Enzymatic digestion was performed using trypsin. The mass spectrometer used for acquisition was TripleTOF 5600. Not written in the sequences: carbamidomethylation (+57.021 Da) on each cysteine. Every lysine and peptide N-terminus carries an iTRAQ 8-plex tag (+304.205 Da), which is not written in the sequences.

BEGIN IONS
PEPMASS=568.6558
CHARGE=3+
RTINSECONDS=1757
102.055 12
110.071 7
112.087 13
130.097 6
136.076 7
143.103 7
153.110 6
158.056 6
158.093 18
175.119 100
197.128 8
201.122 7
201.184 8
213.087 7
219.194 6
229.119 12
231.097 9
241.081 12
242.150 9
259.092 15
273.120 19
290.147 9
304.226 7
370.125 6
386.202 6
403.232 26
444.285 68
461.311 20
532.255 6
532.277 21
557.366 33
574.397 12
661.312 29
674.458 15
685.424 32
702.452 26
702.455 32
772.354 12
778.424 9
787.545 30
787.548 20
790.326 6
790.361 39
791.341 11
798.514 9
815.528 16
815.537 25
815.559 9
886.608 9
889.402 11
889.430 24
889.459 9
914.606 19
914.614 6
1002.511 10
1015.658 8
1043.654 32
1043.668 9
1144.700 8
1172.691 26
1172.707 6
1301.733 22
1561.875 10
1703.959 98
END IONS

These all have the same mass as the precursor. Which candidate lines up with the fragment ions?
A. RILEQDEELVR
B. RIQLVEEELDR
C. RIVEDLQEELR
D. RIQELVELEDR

Answer: B

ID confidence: 99%
Peak assignments: 102.055 is E immonium | 112.087 is R-NH3 immonium | 158.093 is y1-NH3 | 175.119 is y1 | 201.122 is int. VE-CO | 229.119 is int. VE | 231.097 is int. EE-CO | 241.081 is int. EE-H2O | 242.150 is int. IQ | 259.092 is int. EE | 273.120 is y2-NH3 | 290.147 is y2 | 386.202 is y3-NH3 | 403.232 is y3 | 461.311 is b1 | 532.277 is y4 | 557.366 is b2-NH3 | 574.397 is b2 | 661.312 is y5 | 674.458 is a3 | 685.424 is b3-NH3 | 702.455 is b3 | 772.354 is y6-H2O | 787.545 is a4 | 790.361 is y6 | 798.514 is b4-NH3 | 815.537 is b4 | 886.608 is a5 | 889.430 is y7 | 914.606 is b5 | 1002.511 is y8 | 1015.658 is a6 | 1043.654 is b6 | 1144.700 is a7 | 1172.691 is b7 | 1301.733 is b8 | 1703.959 is precursor